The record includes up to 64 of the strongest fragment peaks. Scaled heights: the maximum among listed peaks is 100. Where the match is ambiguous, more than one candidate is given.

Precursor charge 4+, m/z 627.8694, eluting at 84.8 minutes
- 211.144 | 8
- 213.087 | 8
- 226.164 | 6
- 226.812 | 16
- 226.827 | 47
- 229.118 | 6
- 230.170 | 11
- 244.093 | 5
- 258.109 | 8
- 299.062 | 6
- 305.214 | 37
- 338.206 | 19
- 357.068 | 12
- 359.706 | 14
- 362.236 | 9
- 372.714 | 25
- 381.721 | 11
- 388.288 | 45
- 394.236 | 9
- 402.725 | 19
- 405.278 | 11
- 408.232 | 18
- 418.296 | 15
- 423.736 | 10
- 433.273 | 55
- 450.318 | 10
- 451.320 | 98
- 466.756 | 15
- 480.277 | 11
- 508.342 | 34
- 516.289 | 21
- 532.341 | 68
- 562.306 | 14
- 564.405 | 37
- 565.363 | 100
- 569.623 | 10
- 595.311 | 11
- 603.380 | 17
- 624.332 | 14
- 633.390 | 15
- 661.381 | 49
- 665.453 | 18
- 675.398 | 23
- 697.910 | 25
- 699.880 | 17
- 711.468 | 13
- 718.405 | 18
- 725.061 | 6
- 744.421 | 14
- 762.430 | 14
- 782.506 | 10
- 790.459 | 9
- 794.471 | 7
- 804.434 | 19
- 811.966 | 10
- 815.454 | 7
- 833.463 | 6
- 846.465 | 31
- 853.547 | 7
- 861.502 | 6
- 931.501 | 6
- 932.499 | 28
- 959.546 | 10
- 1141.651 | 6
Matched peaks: 451.320 y1 +K[+304.2071], 226.164 y1²⁺, 564.405 y2 +I, 665.453 y3 +T, 675.398 y11²⁺, 418.296 b1 +[+304.2071]-L, 603.380 b3 +GQ, 718.405 b4 +D, 846.465 b5 +Q, 959.546 b6 +L, 1141.651 b8-H2O, 305.214 cleaved tag
Likeliest peptide: [+304.2071]-LGQDQLLSLAGGDTAVTIK[+304.2071]
Assignment confidence: confident
PTMs: a TMTpro tag on the N-terminus and a TMTpro tag on K19; Formula: C98[13C]14H192N24[15N]4O35; Cleavages seen: 9 of 18; Order not fixed by the main ion series: G2-Q3, L7-S8, L9-V16
Looks chimeric with: [+304.2071]-EQIEQVAAFLK[+304.2071] (3+), giving 711.468 y3, 782.506 y4, 853.547 y5, 932.499 b5

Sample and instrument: Proteins were subjected to digestion with trypsin. The peptides were measured on Orbitrap Fusion Lumos.